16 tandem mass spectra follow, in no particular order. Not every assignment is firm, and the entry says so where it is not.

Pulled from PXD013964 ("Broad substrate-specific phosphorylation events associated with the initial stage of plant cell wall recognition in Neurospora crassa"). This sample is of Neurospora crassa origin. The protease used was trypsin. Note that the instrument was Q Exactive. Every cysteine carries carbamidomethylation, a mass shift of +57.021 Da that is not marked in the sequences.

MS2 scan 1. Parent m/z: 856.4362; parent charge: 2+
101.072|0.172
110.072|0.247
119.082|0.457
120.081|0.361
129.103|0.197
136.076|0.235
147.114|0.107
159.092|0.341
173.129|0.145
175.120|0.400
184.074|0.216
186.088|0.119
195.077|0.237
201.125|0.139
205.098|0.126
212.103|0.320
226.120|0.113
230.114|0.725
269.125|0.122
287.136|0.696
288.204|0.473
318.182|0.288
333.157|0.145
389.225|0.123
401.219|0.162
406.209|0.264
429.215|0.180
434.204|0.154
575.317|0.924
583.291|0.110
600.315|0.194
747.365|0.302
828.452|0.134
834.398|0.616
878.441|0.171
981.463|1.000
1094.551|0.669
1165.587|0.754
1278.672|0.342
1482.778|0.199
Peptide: TQGFLALFSGDTGEIR
Confidence: 0.99
Fragment assignments:
- 101.072: imm Q
- 120.081: imm F
- 175.120: y_1
- 186.088: internal QG
- 205.098: internal GF
- 212.103: b_2-H2O
- 230.114: b_2
- 269.125: b_3-H2O
- 287.136: b_3
- 288.204: y_2
- 318.182: internal GFL
- 333.157: internal QGF
- 406.209: a_4
- 434.204: b_4
- 575.317: y_5
- 600.315: b_6-H2O
- 747.365: y_7
- 834.398: y_8
- 981.463: y_9
- 1094.551: y_10
- 1165.587: y_11
- 1278.672: y_12

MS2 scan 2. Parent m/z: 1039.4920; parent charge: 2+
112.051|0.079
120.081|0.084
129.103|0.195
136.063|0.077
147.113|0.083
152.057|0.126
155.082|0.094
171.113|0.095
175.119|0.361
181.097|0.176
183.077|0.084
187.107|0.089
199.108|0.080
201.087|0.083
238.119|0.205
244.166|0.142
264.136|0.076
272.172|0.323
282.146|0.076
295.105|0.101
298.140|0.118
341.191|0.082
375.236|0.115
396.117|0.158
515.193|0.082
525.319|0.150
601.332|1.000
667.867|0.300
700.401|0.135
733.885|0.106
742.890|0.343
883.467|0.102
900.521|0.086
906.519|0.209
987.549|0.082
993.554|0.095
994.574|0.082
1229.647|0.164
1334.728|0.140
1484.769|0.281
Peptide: DVT(+79.97)PTPGTGGGASSLVPESIR
Confidence: 0.95
Fragment assignments:
- 155.082: internal PG
- 171.113: internal PT-CO
- 175.119: y_1
- 181.097: internal PT-H2O
- 187.107: a_2
- 199.108: internal PT
- 298.140: b_3-H3PO4
- 375.236: y_3
- 396.117: b_3
- 601.332: y_5
- 700.401: y_6
- 733.885: y_16-H2O++
- 742.890: y_16++
- 883.467: y_19-H3PO4++
- 900.521: y_8
- 987.549: y_9
- 1229.647: y_13
- 1484.769: y_16

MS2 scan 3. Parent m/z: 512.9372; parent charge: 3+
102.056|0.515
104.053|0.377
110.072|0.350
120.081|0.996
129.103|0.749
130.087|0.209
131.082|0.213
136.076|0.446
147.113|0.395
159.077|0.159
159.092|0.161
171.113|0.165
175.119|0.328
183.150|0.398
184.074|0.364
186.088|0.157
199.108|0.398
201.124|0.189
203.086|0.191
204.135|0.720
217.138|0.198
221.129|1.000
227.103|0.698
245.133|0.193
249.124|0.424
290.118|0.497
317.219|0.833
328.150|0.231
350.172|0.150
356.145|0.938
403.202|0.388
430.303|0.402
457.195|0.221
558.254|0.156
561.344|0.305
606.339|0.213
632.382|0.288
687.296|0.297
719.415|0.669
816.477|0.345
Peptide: TFTPEEISAMILGK
Confidence: 0.99
Fragment assignments:
- 102.056: imm E
- 104.053: imm M
- 120.081: imm F
- 129.103: y_1-H2O
- 130.087: y_1-NH3
- 131.082: internal SA-CO
- 147.113: y_1
- 159.077: internal SA
- 171.113: internal LG
- 199.108: internal TP
- 201.124: internal IS
- 203.086: internal AM
- 204.135: y_2
- 217.138: internal MI-CO
- 221.129: a_2
- 227.103: internal PE
- 245.133: internal MI
- 249.124: b_2
- 290.118: internal SAM
- 317.219: y_3
- 328.150: internal TPE
- 350.172: b_3
- 356.145: internal PEE
- 403.202: internal ISAM
- 430.303: y_4
- 457.195: internal TPEE
- 558.254: b_5-H2O
- 561.344: y_5
- 632.382: y_6
- 687.296: b_6-H2O
- 719.415: y_7

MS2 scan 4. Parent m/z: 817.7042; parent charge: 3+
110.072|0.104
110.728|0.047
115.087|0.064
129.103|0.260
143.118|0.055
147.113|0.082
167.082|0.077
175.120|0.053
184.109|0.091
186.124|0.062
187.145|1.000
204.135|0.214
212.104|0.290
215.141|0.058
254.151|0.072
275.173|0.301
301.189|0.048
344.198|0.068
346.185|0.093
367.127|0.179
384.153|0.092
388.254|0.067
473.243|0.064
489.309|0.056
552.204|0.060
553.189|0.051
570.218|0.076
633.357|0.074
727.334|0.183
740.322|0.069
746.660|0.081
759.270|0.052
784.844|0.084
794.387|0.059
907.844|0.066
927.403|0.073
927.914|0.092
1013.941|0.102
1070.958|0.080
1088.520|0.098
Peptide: TIPNGDADVDGNGHGTHCSGTIAGK
Confidence: 0.90
Fragment assignments:
- 110.072: imm H
- 129.103: y_1-H2O
- 147.113: y_1
- 184.109: internal PN-CO
- 186.124: y_2-H2O
- 187.145: a_2
- 204.135: y_2
- 212.104: internal PN
- 215.141: b_2
- 275.173: y_3
- 384.153: internal PNGD
- 388.254: y_4
- 489.309: y_5
- 570.218: internal PNGDAD
- 633.357: y_7
- 727.334: y_15++
- 784.844: y_16++
- 927.403: y_19++
- 1088.520: y_11

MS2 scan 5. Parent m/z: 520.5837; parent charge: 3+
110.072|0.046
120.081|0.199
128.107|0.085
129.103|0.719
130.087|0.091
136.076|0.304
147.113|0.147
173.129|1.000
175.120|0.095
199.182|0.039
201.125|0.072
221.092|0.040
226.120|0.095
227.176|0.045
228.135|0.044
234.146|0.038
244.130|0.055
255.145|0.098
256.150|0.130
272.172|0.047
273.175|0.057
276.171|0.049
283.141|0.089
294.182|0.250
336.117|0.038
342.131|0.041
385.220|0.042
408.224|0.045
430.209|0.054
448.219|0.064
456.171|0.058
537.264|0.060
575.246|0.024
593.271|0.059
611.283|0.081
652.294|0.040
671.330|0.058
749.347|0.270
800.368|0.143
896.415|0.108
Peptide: SIYGDKFPDENFK
Confidence: 0.99
Fragment assignments:
- 120.081: imm F
- 129.103: y_1-H2O
- 130.087: y_1-NH3
- 136.076: imm Y
- 147.113: y_1
- 173.129: a_2
- 201.125: b_2
- 221.092: internal YG
- 244.130: internal DK
- 276.171: y_2-H2O
- 294.182: y_2
- 336.117: internal YGD
- 342.131: internal PDE
- 408.224: y_3
- 448.219: internal GDKF
- 456.171: internal PDEN
- 537.264: y_4
- 652.294: y_5
- 749.347: y_6
- 896.415: y_7

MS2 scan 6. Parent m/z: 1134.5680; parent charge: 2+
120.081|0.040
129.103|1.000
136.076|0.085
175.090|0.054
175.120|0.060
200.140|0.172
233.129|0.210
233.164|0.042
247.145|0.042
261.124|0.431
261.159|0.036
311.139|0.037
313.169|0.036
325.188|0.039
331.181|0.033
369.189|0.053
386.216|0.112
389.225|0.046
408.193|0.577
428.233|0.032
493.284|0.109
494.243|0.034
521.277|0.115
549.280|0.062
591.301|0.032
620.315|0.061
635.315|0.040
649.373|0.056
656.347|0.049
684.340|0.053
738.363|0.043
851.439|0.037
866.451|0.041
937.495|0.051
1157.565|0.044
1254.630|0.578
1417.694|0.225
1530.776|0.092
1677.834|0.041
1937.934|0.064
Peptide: MAKPYFIYPGYAFVAYPNR
Confidence: 0.99
Fragment assignments:
- 120.081: imm F
- 136.076: imm Y
- 175.090: a_2
- 175.120: y_1
- 313.169: b_3-H2O
- 331.181: b_3
- 369.189: y_3-NH3
- 386.216: y_3
- 408.193: internal PYF
- 428.233: b_4
- 521.277: internal PYFI
- 549.280: y_4
- 591.301: b_5
- 620.315: y_5
- 635.315: internal PGYAFV
- 684.340: internal PYFIY
- 738.363: b_6
- 851.439: b_7
- 866.451: y_7
- 937.495: y_8
- 1157.565: y_10
- 1254.630: y_11
- 1417.694: y_12
- 1530.776: y_13
- 1677.834: y_14
- 1937.934: y_16

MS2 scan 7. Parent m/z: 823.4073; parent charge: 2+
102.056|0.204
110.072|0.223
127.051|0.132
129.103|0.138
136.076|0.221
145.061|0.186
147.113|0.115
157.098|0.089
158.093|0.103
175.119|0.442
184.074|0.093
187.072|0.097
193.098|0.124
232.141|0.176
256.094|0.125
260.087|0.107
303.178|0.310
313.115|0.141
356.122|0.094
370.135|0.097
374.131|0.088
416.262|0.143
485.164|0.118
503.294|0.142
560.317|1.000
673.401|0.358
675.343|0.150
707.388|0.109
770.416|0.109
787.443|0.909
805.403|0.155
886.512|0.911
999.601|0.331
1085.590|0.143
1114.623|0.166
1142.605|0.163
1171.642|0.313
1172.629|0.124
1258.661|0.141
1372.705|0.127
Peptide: GSEGGSGDIVNIGSIAGR
Confidence: 0.99
Fragment assignments:
- 102.056: imm E
- 127.051: b_2-H2O
- 145.061: b_2
- 158.093: y_1-NH3
- 175.119: y_1
- 187.072: internal EG
- 232.141: y_2
- 256.094: b_3-H2O
- 260.087: internal SGD
- 303.178: y_3
- 313.115: b_4-H2O
- 370.135: b_5-H2O
- 416.262: y_4
- 503.294: y_5
- 560.317: y_6
- 673.401: y_7
- 770.416: y_8-NH3
- 787.443: y_8
- 886.512: y_9
- 999.601: y_10
- 1114.623: y_11
- 1171.642: y_12

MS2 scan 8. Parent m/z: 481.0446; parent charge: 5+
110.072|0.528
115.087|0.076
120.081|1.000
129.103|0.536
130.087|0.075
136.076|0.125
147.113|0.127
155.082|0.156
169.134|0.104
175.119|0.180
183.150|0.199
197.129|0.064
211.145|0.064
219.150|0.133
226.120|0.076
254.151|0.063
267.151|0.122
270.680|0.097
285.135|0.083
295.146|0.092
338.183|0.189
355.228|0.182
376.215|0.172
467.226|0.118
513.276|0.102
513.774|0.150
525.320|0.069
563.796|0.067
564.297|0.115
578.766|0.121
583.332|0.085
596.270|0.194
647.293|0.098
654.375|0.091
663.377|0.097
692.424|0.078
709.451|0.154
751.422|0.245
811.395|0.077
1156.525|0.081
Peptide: DKKPVFFVFHGGSGSSKEEYR
Confidence: 0.90
Fragment assignments:
- 110.072: imm H
- 120.081: imm F
- 136.076: imm Y
- 169.134: internal PV-CO
- 175.119: y_1
- 197.129: internal PV
- 226.120: b_2-H2O
- 267.151: internal FF-CO
- 285.135: internal FH
- 295.146: internal FF
- 338.183: y_2
- 467.226: y_3
- 578.766: y_11++
- 596.270: y_4
- 647.293: y_12++
- 811.395: y_6
- 1156.525: y_11

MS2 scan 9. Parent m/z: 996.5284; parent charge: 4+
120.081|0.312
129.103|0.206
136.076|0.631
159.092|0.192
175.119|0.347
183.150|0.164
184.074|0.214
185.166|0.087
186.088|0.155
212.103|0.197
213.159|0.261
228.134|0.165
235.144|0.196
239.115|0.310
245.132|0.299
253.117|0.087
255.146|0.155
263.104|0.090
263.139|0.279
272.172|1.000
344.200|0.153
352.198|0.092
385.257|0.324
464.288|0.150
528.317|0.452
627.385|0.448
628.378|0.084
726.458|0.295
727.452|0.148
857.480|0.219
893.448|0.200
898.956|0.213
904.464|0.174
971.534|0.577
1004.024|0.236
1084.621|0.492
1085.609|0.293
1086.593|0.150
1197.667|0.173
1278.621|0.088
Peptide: VYIEKDGVPVSPFHDIPLYANAEQTILNM(+15.99)VVEIPR
Confidence: 0.60
Fragment assignments:
- 120.081: imm F
- 136.076: imm Y
- 175.119: y_1
- 186.088: internal AN
- 228.134: internal LN
- 235.144: a_2
- 245.132: b_2-H2O
- 255.146: y_2-NH3
- 263.139: b_2
- 272.172: y_2
- 385.257: y_3
- 898.956: b_16++
- 904.464: b_8
- 1004.024: b_18++
- 1086.593: y_9

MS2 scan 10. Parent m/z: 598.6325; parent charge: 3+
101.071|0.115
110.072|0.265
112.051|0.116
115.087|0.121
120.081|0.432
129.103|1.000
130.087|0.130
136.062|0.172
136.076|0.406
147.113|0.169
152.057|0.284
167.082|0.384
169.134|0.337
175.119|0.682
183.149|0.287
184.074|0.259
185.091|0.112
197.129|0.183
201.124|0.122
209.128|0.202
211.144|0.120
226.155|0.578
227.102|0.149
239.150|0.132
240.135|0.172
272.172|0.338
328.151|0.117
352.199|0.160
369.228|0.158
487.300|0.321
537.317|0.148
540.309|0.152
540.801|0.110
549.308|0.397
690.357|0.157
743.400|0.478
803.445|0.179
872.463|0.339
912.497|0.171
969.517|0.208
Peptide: KQPETSLPSAST(+79.97)PSKR
Confidence: 0.25
Lower-ranked matches: KQPETSLPSAS(+79.97)TPSKR (0.15); KQPETSLPS(+79.97)ASTPSKR (0.15)
Same sequence; the site is what is uncertain.
Fragment assignments for the first candidate:
- 101.071: imm Q
- 120.081: b_2-H2O++
- 175.119: y_1
- 239.150: b_2-H2O
- 240.135: b_2-NH3
- 487.300: y_4
- 912.497: y_9-H3PO4

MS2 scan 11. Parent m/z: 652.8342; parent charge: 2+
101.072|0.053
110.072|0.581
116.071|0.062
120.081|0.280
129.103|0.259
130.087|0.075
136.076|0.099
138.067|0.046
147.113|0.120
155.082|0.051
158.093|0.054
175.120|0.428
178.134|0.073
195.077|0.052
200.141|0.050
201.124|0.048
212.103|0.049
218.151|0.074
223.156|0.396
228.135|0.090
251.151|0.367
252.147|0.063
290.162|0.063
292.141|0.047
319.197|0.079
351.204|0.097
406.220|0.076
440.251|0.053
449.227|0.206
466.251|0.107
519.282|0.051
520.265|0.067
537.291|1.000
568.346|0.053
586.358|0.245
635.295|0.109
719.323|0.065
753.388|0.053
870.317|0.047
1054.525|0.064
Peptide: HLSSYMPGLTAK
Confidence: 0.90
Fragment assignments:
- 110.072: imm H
- 129.103: y_1-H2O
- 130.087: y_1-NH3
- 136.076: imm Y
- 147.113: y_1
- 200.141: y_2-H2O
- 201.124: y_2-NH3
- 218.151: y_2
- 223.156: a_2
- 251.151: b_2
- 319.197: y_3
- 440.251: internal PGLTA
- 568.346: y_6-H2O
- 586.358: y_6
- 719.323: b_6
- 1054.525: y_10

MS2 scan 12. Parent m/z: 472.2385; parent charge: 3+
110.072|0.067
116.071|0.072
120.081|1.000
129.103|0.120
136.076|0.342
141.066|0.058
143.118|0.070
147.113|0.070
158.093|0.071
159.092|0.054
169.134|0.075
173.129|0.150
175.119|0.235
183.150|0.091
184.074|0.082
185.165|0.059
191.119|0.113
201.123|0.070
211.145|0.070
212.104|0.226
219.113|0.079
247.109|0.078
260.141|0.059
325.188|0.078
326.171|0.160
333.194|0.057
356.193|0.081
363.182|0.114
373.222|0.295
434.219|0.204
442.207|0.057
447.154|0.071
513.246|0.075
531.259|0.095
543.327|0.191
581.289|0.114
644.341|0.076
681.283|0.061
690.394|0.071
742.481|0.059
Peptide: EYDGFLFGIPTR
Confidence: 0.90
Fragment assignments:
- 120.081: imm F
- 136.076: imm Y
- 158.093: y_1-NH3
- 175.119: y_1
- 183.150: internal IP-CO
- 211.145: internal IP
- 356.193: y_3-NH3
- 373.222: y_3
- 447.154: b_4-H2O
- 543.327: y_5
- 690.394: y_6

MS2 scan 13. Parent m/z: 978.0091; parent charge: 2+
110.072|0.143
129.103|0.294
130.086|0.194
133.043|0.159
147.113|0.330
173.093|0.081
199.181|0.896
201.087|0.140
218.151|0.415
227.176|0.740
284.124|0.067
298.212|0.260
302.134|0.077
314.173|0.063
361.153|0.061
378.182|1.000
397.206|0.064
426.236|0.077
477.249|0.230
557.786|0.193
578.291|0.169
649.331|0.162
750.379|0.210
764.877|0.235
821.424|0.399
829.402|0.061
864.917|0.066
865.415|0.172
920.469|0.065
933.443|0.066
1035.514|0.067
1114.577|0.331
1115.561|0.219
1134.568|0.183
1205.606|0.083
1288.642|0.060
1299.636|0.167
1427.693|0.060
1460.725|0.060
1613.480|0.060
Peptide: IIAETGAGQHGVATATVCAK
Confidence: 0.99
Fragment assignments:
- 110.072: imm H
- 129.103: y_1-H2O
- 130.086: y_1-NH3
- 133.043: imm C(cam)
- 147.113: y_1
- 173.093: internal AT
- 199.181: a_2
- 201.087: internal AE
- 218.151: y_2
- 227.176: b_2
- 284.124: internal AET-H2O
- 298.212: b_3
- 302.134: internal AET
- 361.153: y_3-NH3
- 378.182: y_3
- 477.249: y_4
- 557.786: y_11++
- 578.291: y_5
- 649.331: y_6
- 750.379: y_7
- 764.877: y_16++
- 821.424: y_8
- 829.402: y_17++
- 864.917: y_18++
- 920.469: y_9
- 1035.514: b_11
- 1114.577: y_11
- 1134.568: b_12
- 1205.606: b_13
- 1288.642: b_14-H2O
- 1299.636: y_13
- 1427.693: y_15
- 1460.725: b_16-H2O

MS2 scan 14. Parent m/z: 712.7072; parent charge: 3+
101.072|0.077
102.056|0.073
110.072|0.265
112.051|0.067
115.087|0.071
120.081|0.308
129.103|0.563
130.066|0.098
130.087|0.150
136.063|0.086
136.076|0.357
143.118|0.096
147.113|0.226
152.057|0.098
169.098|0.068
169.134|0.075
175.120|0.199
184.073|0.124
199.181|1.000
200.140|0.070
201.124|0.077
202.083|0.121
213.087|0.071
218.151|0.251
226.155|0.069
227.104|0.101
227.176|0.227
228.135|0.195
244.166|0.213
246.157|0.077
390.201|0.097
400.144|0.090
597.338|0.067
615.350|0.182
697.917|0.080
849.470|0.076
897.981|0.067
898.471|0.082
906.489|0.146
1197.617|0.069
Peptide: LINSSEIQSVLRT(+79.97)PKGDAK
Confidence: 0.65
Lower-ranked matches: LINSSEIQS(+79.97)VLRTPKGDAK (0.25)
Same sequence; the site is what is uncertain.
Fragment assignments for the first candidate:
- 101.072: imm Q
- 102.056: imm E
- 129.103: y_1-H2O
- 130.087: y_1-NH3
- 147.113: y_1
- 184.073: internal NS-H2O
- 199.181: a_2
- 200.140: y_2-H2O
- 201.124: y_2-NH3
- 202.083: internal NS
- 218.151: y_2
- 226.155: internal PK
- 227.176: b_2
- 228.135: internal IN
- 390.201: y_4
- 597.338: y_6-H2O
- 615.350: y_6
- 697.917: y_13-H3PO4++
- 849.470: y_16-H3PO4++
- 906.489: y_17-H3PO4++

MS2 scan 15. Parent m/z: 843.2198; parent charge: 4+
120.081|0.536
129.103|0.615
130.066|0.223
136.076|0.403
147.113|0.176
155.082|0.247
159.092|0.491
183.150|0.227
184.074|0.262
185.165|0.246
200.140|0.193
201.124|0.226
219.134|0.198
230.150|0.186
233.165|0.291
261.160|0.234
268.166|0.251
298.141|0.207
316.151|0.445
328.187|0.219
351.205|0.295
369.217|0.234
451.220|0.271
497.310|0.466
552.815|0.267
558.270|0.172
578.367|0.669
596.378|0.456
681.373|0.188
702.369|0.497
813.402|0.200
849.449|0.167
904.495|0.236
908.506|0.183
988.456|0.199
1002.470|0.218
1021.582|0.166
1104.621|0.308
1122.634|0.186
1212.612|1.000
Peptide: IFSPHVLNLTLVDLPGLTKVPIGDQPTDIEK
Confidence: 0.90
Fragment assignments:
- 120.081: imm F
- 129.103: y_1-H2O
- 130.066: y_2-NH3++
- 147.113: y_1
- 155.082: internal PG
- 230.150: internal TK
- 233.165: a_2
- 261.160: b_2
- 268.166: internal LPG
- 328.187: internal LVD
- 497.310: internal PGLTK
- 552.815: b_10-H2O++
- 596.378: internal PGLTKV
- 681.373: b_6
- 702.369: y_6
- 813.402: y_7-NH3
- 904.495: y_17++
- 908.506: b_8
- 1002.470: y_9
- 1021.582: b_9
- 1104.621: b_10-H2O
- 1122.634: b_10
- 1212.612: y_11

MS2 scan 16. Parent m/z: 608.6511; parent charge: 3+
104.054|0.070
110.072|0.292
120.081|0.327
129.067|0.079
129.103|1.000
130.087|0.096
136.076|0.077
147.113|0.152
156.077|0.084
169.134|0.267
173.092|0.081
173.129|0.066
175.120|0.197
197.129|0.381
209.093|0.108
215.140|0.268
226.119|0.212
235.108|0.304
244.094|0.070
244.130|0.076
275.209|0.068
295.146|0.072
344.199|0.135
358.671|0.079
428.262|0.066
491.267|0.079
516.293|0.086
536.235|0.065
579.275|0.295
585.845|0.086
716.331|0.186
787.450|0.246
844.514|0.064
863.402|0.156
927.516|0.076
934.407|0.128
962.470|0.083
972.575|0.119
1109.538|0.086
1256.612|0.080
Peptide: DKKPVFFVFHGGSGSSK
Confidence: 0.99
Fragment assignments:
- 110.072: imm H
- 120.081: imm F
- 129.103: y_1-H2O
- 130.087: y_1-NH3
- 147.113: y_1
- 226.119: b_2-H2O
- 244.130: b_2
- 344.199: internal PVF
- 358.671: y_8++
- 491.267: internal PVFF
- 579.275: y_7
- 716.331: y_8
- 863.402: y_9
- 962.470: y_10
- 1109.538: y_11
- 1256.612: y_12